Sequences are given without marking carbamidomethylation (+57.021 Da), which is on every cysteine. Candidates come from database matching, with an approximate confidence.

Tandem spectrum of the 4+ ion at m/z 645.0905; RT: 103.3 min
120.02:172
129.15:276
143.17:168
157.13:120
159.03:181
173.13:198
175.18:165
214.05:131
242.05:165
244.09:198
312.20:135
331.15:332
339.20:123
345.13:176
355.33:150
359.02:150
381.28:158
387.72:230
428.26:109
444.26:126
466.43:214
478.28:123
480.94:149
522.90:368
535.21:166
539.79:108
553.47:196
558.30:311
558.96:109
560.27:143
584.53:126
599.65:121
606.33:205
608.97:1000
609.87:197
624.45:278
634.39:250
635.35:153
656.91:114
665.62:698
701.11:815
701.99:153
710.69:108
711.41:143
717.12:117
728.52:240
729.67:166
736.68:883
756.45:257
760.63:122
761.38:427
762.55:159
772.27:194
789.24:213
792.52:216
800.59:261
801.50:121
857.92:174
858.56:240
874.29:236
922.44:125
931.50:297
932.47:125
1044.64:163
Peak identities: 175.18 = y1+ | 312.20 = y2+ | 553.47 = y4+ | 624.45 = y5+ | 761.38 = y6+ | 381.28 = y6++ | 931.50 = y8+ | 466.43 = y8++ | 1044.64 = y9+ | 522.90 = y9++ | 558.30 = y10++ | 608.97 = y11++ | 665.62 = y12++ | 701.11 = y13++ | 736.68 = y14++ | 772.27 = y15++ | 800.59 = y16++ | 857.92 = y17++ | 331.15 = b3+ | 478.28 = b4+ | 535.21 = b5+ | 634.39 = b6+ | 792.52 = b8+ | 606.33 = y5-H2O+ or a6+ | 120.02 = Imm-F | 762.55 = y6+ 13C | 932.47 = y8+ 13C
Best candidate: CGIFGVTGADGAAALTALGLHALQHR
Chance of being right: 0.99
Alternatives: nothing close
Modified residues: only the fixed ones; Monoisotopic mass: 2576.3282 Da; Mass error: +1.8 ppm; Share of listed intensity explained: 59%; Bonds covered: 20 of 25; Peptide ends: one end was not made by the enzyme; Order not fixed by the main ion series: C1-I3, T7-G8, G19-L20, L23-Q24

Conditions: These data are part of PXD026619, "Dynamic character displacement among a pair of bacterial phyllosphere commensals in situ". Organisms in this study: Rhizobium sp. Leaf68 and Sphingomonas sp. Leaf257. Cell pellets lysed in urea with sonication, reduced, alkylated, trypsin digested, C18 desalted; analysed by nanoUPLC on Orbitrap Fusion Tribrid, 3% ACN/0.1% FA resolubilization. Proteins were subjected to digestion with trypsin. Measured on Orbitrap Fusion (HCD). Fragment m/z values are accurate only to about 0.5.